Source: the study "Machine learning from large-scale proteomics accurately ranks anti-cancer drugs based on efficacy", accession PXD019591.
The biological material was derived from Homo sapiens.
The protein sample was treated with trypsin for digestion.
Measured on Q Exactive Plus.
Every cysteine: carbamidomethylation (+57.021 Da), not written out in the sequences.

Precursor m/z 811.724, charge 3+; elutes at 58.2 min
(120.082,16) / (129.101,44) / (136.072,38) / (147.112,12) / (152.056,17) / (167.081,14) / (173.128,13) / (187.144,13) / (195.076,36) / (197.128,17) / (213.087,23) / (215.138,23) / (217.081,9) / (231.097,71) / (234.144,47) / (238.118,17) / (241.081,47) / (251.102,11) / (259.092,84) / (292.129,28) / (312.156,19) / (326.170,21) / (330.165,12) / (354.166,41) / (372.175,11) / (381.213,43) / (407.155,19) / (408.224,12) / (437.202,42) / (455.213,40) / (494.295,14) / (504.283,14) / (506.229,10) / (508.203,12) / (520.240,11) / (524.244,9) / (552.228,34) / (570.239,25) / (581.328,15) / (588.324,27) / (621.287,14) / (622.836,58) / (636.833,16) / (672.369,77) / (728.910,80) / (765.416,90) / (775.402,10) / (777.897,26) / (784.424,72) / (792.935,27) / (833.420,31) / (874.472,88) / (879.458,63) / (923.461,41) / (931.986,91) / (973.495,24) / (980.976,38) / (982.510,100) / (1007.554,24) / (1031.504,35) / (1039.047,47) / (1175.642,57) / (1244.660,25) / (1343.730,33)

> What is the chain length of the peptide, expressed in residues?
21 amino acid residues.

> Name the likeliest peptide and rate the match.
EELTDYQLVS[+79.9663]PAKNPSSLFSK (prob. 99%)

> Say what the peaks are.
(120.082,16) Imm-F / (129.101,44) y1-H2O / (136.072,38) unknown / (147.112,12) y1 / (152.056,17) unknown / (167.081,14) unknown / (173.128,13) unknown / (187.144,13) int LT-CO / (195.076,36) unknown / (197.128,17) int LT-H2O / (213.087,23) unknown / (215.138,23) int LT / (217.081,9) int TD / (231.097,71) a2 / (234.144,47) y2 / (238.118,17) unknown / (241.081,47) b2-H2O / (251.102,11) unknown / (259.092,84) b2 / (292.129,28) int YQ / (312.156,19) int LTD-H2O / (326.170,21) y6-NH3++ / (330.165,12) int LTD / (354.166,41) b3-H2O / (372.175,11) b3 / (381.213,43) y3 / (407.155,19) int DYQ / (408.224,12) unknown / (437.202,42) unknown / (455.213,40) b4-H2O / (494.295,14) y4 / (504.283,14) y9++ / (506.229,10) unknown / (508.203,12) int TDYQ / (520.240,11) int DYQL / (524.244,9) unknown / (552.228,34) unknown / (570.239,25) b5-H2O / (581.328,15) y5 / (588.324,27) y11++ / (621.287,14) unknown / (622.836,58) y12-H3PO4++ / (636.833,16) unknown / (672.369,77) y13-H3PO4++ / (728.910,80) y14-H3PO4++ / (765.416,90) y7 / (775.402,10) unknown / (777.897,26) y14++ / (784.424,72) unknown / (792.935,27) y15-H3PO4++ / (833.420,31) y15-NH3++ / (874.472,88) y16-H3PO4++ / (879.458,63) y8 / (923.461,41) y16++ / (931.986,91) y17-H3PO4++ / (973.495,24) unknown / (980.976,38) y17++ / (982.510,100) y18-H3PO4++ / (1007.554,24) y9 / (1031.504,35) y18++ / (1039.047,47) y19-H3PO4++ / (1175.642,57) y11 / (1244.660,25) y12-H3PO4 / (1343.730,33) y13-H3PO4